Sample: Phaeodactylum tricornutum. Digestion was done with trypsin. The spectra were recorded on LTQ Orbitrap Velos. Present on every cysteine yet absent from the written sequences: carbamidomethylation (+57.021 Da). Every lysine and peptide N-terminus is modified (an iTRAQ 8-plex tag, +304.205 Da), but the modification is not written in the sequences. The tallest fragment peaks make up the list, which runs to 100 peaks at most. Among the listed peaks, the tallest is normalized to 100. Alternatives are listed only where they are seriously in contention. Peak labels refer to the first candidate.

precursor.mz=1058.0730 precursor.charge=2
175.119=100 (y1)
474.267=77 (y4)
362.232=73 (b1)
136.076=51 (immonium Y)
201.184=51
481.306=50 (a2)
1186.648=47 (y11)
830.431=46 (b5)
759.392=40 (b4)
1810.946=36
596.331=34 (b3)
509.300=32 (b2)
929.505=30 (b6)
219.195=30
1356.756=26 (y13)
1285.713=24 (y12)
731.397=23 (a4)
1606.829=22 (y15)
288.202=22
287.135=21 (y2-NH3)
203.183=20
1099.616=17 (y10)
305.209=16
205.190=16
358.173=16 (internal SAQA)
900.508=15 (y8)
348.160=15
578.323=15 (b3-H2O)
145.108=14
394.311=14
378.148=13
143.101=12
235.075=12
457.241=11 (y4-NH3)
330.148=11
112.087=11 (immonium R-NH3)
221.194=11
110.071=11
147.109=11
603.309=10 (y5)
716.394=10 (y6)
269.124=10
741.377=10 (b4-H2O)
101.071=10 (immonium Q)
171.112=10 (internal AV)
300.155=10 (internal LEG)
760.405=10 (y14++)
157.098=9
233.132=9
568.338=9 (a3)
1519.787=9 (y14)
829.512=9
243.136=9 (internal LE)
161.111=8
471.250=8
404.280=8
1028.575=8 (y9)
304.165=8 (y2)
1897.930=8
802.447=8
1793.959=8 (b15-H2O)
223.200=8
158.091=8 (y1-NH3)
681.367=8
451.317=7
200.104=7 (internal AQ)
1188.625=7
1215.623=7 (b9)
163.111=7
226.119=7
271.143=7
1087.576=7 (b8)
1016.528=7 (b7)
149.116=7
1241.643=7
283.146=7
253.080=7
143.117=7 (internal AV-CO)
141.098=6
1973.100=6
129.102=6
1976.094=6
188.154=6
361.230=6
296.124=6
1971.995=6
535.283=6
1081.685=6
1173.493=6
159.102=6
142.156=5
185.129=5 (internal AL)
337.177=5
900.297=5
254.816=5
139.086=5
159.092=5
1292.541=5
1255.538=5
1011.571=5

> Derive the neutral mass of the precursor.
2114.131 Da, found by subtracting 1.00728 from the m/z and multiplying the difference by 2.

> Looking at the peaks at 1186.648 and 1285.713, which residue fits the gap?
With a residue mass of 99.068, valine (V) matches the gap of 99.065.

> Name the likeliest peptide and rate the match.
GFSYAVSAQALLEGLER
Conf.: 99%
Runners-up: none

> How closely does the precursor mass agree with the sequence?
Error in ppm: 0.0 (calculated m/z 1058.0730).

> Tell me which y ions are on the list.
y1, y2, y4, y5, y6, y8, y9, y10, y11, y12, y13, y14 and y15.

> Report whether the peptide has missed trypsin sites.
No missed sites.